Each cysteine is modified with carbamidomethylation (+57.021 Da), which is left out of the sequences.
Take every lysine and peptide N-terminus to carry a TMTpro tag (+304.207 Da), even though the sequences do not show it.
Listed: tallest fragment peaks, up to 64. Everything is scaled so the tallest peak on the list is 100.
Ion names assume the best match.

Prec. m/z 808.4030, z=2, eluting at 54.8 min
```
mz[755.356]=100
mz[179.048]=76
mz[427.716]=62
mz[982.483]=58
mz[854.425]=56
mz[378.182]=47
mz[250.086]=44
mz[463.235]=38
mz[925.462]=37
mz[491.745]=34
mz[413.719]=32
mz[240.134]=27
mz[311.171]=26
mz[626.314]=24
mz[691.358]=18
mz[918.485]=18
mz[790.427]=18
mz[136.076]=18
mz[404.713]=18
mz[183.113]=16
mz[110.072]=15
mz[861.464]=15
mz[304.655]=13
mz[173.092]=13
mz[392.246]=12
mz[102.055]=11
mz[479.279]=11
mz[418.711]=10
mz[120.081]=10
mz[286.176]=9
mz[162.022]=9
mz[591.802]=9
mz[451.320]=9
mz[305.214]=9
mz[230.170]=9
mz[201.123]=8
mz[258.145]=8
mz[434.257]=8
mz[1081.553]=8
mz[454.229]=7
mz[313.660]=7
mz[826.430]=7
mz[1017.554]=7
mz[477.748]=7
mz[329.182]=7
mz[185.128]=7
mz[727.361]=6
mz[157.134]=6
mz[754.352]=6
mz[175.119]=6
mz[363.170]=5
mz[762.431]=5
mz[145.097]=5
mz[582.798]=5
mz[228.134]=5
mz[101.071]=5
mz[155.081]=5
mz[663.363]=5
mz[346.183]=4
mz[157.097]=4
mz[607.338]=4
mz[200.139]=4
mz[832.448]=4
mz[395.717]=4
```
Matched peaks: 179.05 (y1 +C), 250.09 (y2 +A), 363.17 (y3 +L), 392.25 (b1 +S), 479.28 (b2 +S), 626.31 (b3 +M[Oxidation]), 755.36 (b4 +E), 854.43 (b5 +V), 925.46 (b6 +A), 982.48 (b7 +G), 1081.55 (b8 +V), 691.36 (b4-CH4SO), 790.43 (b5-CH4SO), 861.46 (b6-CH4SO), 918.49 (b7-CH4SO), 1017.55 (b8-CH4SO), 727.36 (a4), 826.43 (a5), 145.10 (internal TA-CO), 155.08 (internal TA-H2O), 157.10 (internal GV), 157.13 (internal AL-CO), 173.09 (internal TA), 183.11 (internal VT-H2O), 185.13 (internal AL), 201.12 (internal VT), 228.13 (internal VAG), 240.13 (internal GVT-H2O), 258.15 (internal GVT), 286.18 (internal TAL), 329.18 (internal AGVT), 102.06 (immonium E), 305.21 (tag ion)
Sequences that fit:
#1 SSM[Oxidation]EVAGVTALAC [99%]
Modifications: oxidation on M3; Protein: 26S proteasome non-ATPase regulatory subunit 2 (PSMD2, Q13200); Organism: Homo sapiens; Precursor neutral mass: 1614.791 Da; Cleavage: one end was not made by the enzyme

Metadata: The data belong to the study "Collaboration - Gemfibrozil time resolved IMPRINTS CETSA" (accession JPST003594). Sample origin: Homo sapiens. Recorded for this sample: strain: PC3; fraction: 7. Cleaved with trypsin. Acquired on Q Exactive with HCD.